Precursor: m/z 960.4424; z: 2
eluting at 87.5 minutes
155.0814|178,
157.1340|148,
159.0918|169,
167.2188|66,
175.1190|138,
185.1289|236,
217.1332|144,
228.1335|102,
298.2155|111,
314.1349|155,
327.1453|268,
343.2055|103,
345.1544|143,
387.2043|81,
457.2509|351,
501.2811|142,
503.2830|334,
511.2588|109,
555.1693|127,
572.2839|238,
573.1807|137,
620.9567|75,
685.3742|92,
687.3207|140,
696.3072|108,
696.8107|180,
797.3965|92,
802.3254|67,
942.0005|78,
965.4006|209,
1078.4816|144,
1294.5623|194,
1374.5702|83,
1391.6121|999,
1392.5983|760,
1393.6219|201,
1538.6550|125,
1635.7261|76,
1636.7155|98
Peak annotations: y1 175.1190; y3 343.2055; y4 457.2509; y5 572.2839; y7 802.3254; y8 965.4006; y9 1078.4816; y11 1294.5623; y12 1391.6121; y12++ 696.3072; y13 1538.6550; y14 1635.7261; b3 228.1335; y12-NH3 1374.5702; b6-H2O 511.2588; internal GP 155.0814; internal PSE 314.1349; y12++ isotope 696.8107; y14 isotope 1636.7155
Proposed peptide: VGAGPFPSELYDN(deam)DNPAR
P(correct): 98%
Alternative assignments: none
Modified residues: deamidation on N13; Formula: C84H122N22O30; Theoretical neutral mass: 1918.8697 Da; Mass error: +0.3 ppm; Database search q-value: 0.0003; Protein: Adenylosuccinate synthetase (purA, Q1LLK1); Location: 281-298; Residues whose order the peaks leave open: V1-A3, S8-E9, D12-N13, P16-A17

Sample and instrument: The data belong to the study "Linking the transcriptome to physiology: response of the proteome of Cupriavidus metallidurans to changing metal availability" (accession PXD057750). Source species: Cupriavidus metallidurans CH34. Conditions of this sample: medium: Tris-buffered mineral salt medium with sodium gluconate. Digestion was done with trypsin. The mass spectrometer used was Orbitrap Exploris 480, with HCD as the fragmentation method.